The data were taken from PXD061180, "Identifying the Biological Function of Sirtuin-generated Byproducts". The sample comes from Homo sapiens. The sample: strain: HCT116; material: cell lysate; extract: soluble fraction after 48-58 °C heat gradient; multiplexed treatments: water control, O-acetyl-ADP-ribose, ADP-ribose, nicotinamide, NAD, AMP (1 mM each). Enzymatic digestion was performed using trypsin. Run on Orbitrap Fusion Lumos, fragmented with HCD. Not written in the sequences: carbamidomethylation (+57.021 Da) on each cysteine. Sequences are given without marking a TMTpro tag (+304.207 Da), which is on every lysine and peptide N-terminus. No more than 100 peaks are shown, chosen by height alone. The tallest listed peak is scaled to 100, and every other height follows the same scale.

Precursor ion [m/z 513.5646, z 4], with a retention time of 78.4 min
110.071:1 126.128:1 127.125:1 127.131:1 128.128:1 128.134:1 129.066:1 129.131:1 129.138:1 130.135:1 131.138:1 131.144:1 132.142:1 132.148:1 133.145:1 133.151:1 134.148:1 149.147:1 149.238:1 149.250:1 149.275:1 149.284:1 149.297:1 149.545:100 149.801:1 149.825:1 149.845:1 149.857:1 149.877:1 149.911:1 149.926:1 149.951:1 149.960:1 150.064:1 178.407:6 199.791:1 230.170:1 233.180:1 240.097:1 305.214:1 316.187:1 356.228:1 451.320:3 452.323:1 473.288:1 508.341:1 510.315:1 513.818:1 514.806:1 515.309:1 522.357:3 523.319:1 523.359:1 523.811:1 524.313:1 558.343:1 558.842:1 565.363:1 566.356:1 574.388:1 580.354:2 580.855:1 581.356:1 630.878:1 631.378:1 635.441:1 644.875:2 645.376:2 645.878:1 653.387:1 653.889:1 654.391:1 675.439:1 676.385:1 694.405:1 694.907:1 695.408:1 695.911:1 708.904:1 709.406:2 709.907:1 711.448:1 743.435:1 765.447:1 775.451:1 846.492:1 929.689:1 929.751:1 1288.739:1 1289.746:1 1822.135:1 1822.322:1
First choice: IRLEETLEQLAK, probability 0.90
Modified residues: only the fixed ones
Elemental formula: C79[13C]14H161N19[15N]4O27
Calculated mass: 2050.2283 Da
Error: +0.5 ppm
Matched intensity: 19%
Bond coverage: 7 of 11
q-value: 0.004
Source protein: Oxysterol-binding protein 1 (OSBP, P22059)
Species: Homo sapiens
Residues whose order the peaks leave open: I1-E5
Marked peaks: 522.357 is y2, 451.320 is y1, 644.875 is b8++, 645.376 is b8++ isotope, 709.406 is b9++ isotope, 580.354 is b7++, 708.904 is b9++, 580.855 is b7++ isotope, 523.811 is b6++, 132.142 is reporter, 523.359 is y2 isotope, 709.907 is b9++ 2nd isotope, 128.134 is reporter, 524.313 is b6++ isotope, 132.148 is reporter, 131.144 is reporter, 452.323 is y1 isotope, 645.878 is b8++ 2nd isotope, 635.441 is y3, 133.145 is reporter, 127.125 is reporter, 129.131 is reporter, 133.151 is reporter, 131.138 is reporter, 134.148 is reporter, 305.214 is whole tag, 130.135 is reporter, 1288.739 is b8, 127.131 is reporter, 129.138 is reporter, 473.288 is b5++, 581.356 is b7++ 2nd isotope, 128.128 is reporter, 126.128 is reporter, 1289.746 is b8 isotope, 765.447 is b10++
Probably co-isolated: ELEVAEGGK [z=3] - 508.341 is y2, 565.363 is y3, 676.385 is b3, 694.405 is y4, 775.451 is b4, 846.492 is b5